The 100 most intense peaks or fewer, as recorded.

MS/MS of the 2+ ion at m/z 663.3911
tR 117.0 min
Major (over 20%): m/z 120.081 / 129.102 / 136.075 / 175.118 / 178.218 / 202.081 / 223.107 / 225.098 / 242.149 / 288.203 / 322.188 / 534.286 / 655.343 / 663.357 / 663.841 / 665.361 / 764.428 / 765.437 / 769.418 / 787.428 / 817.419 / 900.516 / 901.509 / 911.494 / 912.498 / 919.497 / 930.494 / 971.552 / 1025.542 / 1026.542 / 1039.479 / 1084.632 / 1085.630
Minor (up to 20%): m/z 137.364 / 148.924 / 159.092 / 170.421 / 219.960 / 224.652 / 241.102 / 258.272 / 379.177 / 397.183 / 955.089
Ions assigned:
- y1+ +R, 175.118
- y2+ +I, 288.203
- y7+, 787.428
- y8+ +L, 900.516
- y9+ +A, 971.552
- y10+ +I, 1084.632
- b2+ +LQ, 242.149
- y7-H2O+, 769.418
- y10+ M+1, 1085.630
ID: LQIALDVVEGIR (prob. 99%)
Modified residues: none; Chemical formula: C59H104N16O18; Theoretical neutral mass: 1324.7715 Da; Explained intensity: 29%; Source protein: Dual serine/threonine and tyrosine protein kinase (DSTYK, Q6XUX3); Location: 755-766; Species: Homo sapiens; Stretches of unproven order: L1-Q2, D6-G10
Another precursor seems to contribute: SNVNFVTEIFR, 2+, precursor 663.34. Ions: b2+ 202.081, y2+ 322.188, y5+ 665.361, y6+ 764.428, y7+ 911.494, y8+ 1025.542

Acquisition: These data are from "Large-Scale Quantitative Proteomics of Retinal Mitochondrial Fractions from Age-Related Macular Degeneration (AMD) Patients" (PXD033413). The sample was sourced from Homo sapiens. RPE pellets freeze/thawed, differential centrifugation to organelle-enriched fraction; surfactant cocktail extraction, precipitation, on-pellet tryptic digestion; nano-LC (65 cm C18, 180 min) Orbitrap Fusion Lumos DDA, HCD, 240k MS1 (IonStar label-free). Experimental condition: material: retinal pigment epithelium, organelle-enriched fraction; clinical group: no AMD (Minnesota Grading System stage 1). Proteins were subjected to digestion with trypsin. Instrument = Orbitrap Fusion Lumos.